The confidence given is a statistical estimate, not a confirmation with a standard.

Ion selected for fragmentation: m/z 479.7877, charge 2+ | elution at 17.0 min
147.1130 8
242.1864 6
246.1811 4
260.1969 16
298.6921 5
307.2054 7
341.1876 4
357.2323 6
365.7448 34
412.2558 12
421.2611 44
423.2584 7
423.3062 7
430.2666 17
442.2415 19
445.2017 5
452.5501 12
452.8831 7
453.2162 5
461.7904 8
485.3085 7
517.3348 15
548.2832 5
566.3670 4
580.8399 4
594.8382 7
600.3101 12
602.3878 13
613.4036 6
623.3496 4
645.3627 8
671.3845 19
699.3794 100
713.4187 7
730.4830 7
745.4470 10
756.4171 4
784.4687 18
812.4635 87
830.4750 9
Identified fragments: 147.11 is y1 | 242.19 is y2-H2O | 260.20 is y2 | 341.19 is b7-H2O++ | 442.24 is b4 | 517.33 is y5 | 600.31 is b6 | 671.38 is a7 | 699.38 is b7 | 745.45 is y7 | 784.47 is a8 | 812.46 is b8
Assignment: GRVETGVLK, high
Modified residues: none | Formula: C41H75N13O13 | Monoisotopic mass: 957.5607 Da | Bond coverage: 5 of 8 | Observed mass: 957.561 Da

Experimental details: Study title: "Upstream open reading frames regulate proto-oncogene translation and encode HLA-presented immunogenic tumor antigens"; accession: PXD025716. Organism of origin: Homo sapiens. Recorded for this sample: material: CD34-enriched hematopoietic progenitor cells from mobilized blood; clinical group: benign (no hematological malignancy); extract: HLA class I peptides (W6/32 immunoaffinity); method: nano-LC-MS/MS, Orbitrap Fusion Lumos, CID, positive. Measurement was carried out with no protease digestion. The technique used to fragment the peptides was CID.